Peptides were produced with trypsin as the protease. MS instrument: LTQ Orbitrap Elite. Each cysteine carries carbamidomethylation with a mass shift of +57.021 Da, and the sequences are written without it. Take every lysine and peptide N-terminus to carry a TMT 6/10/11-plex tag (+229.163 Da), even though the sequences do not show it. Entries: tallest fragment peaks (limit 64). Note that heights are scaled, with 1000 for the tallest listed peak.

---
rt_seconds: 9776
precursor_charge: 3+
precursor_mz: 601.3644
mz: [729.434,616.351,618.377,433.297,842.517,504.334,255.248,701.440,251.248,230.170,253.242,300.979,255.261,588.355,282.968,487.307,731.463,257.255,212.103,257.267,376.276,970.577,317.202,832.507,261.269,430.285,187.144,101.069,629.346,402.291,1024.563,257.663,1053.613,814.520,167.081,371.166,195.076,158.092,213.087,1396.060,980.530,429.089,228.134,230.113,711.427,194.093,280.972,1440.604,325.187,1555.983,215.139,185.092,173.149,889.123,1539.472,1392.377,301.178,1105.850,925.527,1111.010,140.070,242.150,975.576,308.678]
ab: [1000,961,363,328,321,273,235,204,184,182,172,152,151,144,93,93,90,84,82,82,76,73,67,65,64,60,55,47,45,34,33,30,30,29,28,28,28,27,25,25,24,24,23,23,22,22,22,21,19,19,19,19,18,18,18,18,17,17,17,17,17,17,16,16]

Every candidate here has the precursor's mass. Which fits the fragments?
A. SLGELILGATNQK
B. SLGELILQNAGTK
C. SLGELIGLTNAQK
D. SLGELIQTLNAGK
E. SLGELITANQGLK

It's D: SLGELIQTLNAGK. In terms of matched b and y ions, the counts are 9 for A, 7 for B, 8 for C, 13 for D and 7 for E.

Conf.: very high
Peak labels: b5 729.434, b4 616.351, y4 618.377, y2 433.297, b6 842.517, y3 504.334, a5 701.440, intact tag 230.170, a4 588.355, b3 487.307, y5 731.463, internal-QT-H2O 212.103, y1 376.276, b7 970.577, b1 317.202, y6 832.507, b2 430.285, internal-TL-CO 187.144, Imm-Q 101.069, a2 402.291, b8-H2O 1053.613, a6 814.520, internal-LN 228.134, internal-QT 230.113, b5-H2O 711.427, internal-TL 215.139, y4-NH3²⁺ 301.178, internal-IQ 242.150